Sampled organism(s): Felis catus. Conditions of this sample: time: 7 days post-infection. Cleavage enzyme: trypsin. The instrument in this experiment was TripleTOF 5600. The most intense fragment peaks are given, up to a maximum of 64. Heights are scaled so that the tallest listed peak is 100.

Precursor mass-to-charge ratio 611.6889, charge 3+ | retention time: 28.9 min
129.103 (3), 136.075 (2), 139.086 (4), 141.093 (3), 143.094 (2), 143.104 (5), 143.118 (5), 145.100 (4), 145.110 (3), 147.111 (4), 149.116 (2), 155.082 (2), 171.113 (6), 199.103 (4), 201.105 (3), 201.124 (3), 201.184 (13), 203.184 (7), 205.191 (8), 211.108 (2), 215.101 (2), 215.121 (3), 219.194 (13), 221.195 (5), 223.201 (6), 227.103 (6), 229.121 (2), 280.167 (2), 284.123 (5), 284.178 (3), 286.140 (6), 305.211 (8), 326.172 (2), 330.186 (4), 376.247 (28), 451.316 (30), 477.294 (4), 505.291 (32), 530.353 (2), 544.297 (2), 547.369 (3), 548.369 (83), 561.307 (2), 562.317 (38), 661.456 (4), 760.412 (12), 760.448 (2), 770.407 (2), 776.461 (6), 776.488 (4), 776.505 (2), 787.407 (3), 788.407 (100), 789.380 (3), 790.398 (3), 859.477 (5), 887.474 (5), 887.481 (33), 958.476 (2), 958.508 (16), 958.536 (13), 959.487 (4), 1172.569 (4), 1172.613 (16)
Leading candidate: (itraq8)-AEGPEVAVDLPK(itraq8)
Conf.: confident, 99%
Error: -3.1 ppm; Share of listed intensity explained: 69%; Cleavages seen: 10 of 11; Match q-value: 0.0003; From protein: AHNAK nucleoprotein (AHNAK, A0ABI8ARF9)
Peak annotations:
* 788.407 = b5
* 548.369 = y2
* 562.317 = b3
* 505.291 = b2
* 451.316 = y1
* 376.247 = b1
* 958.508 = b7
* 1172.613 = b9
* 760.412 = a5
* 305.211 = whole tag
* 227.103 = internal-PE
* 171.113 = internal-VA
* 286.140 = internal-AVD
* 284.123 = internal-EGP
* 887.474 = b6
* 143.118 = internal-VA-CO
* 859.477 = a6
* 477.294 = a2
* 661.456 = y3
* 776.488 = y4
* 544.297 = b3-H2O
* 326.172 = internal-PEV
* 155.082 = internal-GP
* 770.407 = b5-H2O
* 215.101 = internal-VD